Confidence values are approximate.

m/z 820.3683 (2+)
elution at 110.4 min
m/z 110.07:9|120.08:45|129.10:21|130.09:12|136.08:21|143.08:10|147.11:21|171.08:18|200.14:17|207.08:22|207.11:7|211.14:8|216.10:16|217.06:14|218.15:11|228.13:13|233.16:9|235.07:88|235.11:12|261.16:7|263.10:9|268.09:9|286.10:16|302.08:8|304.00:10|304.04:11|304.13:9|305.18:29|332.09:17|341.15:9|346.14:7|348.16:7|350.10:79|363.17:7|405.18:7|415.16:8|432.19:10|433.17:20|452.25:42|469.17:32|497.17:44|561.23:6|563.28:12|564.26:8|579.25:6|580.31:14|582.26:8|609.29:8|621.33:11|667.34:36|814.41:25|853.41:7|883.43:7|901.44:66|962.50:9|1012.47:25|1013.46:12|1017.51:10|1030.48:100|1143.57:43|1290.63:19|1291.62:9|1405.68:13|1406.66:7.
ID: M[Oxidation]SDFIESFSQFSAK - 0.99
PTMs: oxidation on M1; Formula: C73H106N16O25S; Mass error: -0.9 ppm; Intensity explained: 80%; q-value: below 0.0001; Order not shown by the fragments: M1-S2
Interpreted peaks: 1030.48 y9 | 235.07 b2 | 350.10 b3 | 901.44 y8 | 120.08 imm(F) | 497.17 b4 | 1143.57 y10 | 452.25 y4 | 667.34 y6 | 469.17 a4 | 305.18 y3 | 814.41 y7 | 1012.47 y9-18 | 207.08 a2 | 129.10 y1-18 | 147.11 y1 | 433.17 b4-64 | 1290.63 y11 | 171.08 b2-64 | 200.14 y2-18 | 332.09 b3-18 | 286.10 b3-64 | 216.10 SQ internal | 580.31 y5 | 217.06 b2-18 | 1405.68 y12 | 235.11 SF internal | 563.28 y5-17 | 1013.46 y9-17 | 130.09 y1-17 | 218.15 y2 | 233.16 FI-28 internal | 263.10 DF internal | 207.11 SF-28 internal | 883.43 y8-18 | 363.17 FSQ internal | 261.16 FI internal

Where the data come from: Organism(s): Helicobacter cinaedi CCUG 18818 = ATCC BAA-847. Conditions of this sample: strain: ATCC BAA-847. The protein sample was treated with trypsin for digestion. Note that the instrument was Q Exactive HF.